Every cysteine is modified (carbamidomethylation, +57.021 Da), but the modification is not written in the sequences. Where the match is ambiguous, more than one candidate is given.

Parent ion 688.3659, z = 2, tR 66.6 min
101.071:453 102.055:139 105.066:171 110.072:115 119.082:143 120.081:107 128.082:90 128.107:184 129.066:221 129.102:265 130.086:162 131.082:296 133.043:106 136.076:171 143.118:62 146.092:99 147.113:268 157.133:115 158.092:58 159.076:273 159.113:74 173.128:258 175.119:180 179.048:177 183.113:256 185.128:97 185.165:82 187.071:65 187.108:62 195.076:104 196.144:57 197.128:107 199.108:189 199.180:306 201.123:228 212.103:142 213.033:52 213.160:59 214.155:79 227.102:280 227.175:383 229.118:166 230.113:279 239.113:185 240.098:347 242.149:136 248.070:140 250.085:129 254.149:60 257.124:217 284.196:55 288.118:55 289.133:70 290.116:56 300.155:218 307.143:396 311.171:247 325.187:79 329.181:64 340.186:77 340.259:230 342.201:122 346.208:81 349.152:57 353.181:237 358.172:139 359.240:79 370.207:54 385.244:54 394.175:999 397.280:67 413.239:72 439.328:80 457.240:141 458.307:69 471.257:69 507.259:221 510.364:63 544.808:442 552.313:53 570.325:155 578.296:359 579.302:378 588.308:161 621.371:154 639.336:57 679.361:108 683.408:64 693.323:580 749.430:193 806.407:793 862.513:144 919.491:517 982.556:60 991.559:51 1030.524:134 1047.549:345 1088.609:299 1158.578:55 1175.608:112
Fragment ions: y1 = 147.113, y2 = 307.143, y3 = 394.175, y4 = 507.259, y5 = 578.296, y6 = 693.323, y7 = 806.407, y8 = 919.491, y9 = 1047.549, y10 = 1175.608, y10 2+ = 588.308, b2 = 201.123, b3 = 329.181, b4 = 457.240, b5 = 570.325, b6 = 683.408, b9 = 982.556, y1-H2O = 129.102, y1-NH3 = 130.086, y2-H2O = 289.133, y2-NH3 = 290.116, y9-NH3 = 1030.524, y10-NH3 = 1158.578, y10-H2O 2+ = 579.302, b2-H2O = 183.113, b3-H2O = 311.171, b5-H2O = 552.313, a2 = 173.128, precursor-H2O 2+ = 679.361, AI-CO internal = 157.133, DA-CO internal = 159.076, AI internal = 185.128, DA internal = 187.071, LL-CO internal = 199.180, TQ-H2O internal = 212.103, QL-CO internal = 214.155, LL internal = 227.175, LD internal = 229.118, TQ internal = 230.113, QL internal = 242.149, SC internal = 248.070, QQ internal = 257.124, LDA internal = 300.155, LLD internal = 342.201, TQQ internal = 358.172, QQL internal = 370.207, LLDA internal = 413.239, TQQL internal = 471.257, immonium Q = 101.071, immonium C(cam) = 133.043
Sequences that fit:
1) VTQQLLDAISCK (confidence 0.99)
PTMs: only the fixed ones
Chemical formula: C58H102N16O20S
Calculated mass: 1374.7177 Da
Share of listed intensity explained: 63%
Backbone bonds with an ion: 10 of 11
Residues whose order the peaks leave open: V1-T2

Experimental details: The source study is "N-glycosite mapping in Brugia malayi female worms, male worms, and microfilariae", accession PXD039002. Sample origin: Brugia malayi. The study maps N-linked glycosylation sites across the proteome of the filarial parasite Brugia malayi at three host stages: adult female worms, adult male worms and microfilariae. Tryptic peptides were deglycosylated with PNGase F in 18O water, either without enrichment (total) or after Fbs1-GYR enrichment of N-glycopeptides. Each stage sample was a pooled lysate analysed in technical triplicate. Experimental condition: material: microfilariae; time: microfilariae; treatment: PNGase F deglycosylation in 18O water; extract: total tryptic peptides (no enrichment). The protease here was trypsin. Mass spectrometer Q Exactive, fragmentation HCD.